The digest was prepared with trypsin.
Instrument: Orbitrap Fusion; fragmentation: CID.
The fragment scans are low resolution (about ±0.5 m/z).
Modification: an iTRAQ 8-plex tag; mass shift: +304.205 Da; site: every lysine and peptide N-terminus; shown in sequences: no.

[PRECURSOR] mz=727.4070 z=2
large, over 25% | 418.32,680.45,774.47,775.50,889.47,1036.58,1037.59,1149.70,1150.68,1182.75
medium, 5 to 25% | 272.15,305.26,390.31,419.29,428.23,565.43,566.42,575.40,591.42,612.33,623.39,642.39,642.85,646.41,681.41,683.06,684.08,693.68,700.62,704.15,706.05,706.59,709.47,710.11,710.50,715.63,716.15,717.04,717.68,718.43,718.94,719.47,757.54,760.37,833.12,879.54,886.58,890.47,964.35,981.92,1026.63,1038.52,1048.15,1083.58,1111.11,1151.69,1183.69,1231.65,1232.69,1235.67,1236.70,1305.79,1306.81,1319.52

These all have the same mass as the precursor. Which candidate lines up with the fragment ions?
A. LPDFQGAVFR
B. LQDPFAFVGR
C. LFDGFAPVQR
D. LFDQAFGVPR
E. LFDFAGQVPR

LFDQAFGVPR, candidate D. The matched b and y ions number 2 for A, 2 for B, 8 for C, 14 for D and 9 for E.

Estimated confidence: confident
Fragment ions: y2 at 272.15; y4 at 428.23; y5 at 575.40; y6 at 646.41; y7 at 774.47; y8 at 889.47; y9 at 1036.58; b1 at 418.32; b2 at 565.43; b3 at 680.45; b5 at 879.54; b6 at 1026.63; b7 at 1083.58; b8 at 1182.75; y7-NH3 at 757.54; a1 at 390.31; prec-H2O^2 at 718.43; b1 13C at 419.29; b2 13C at 566.42; b3 13C at 681.41; y7 13C at 775.50; y8 13C at 890.47; y9 13C at 1037.59; b8 13C at 1183.69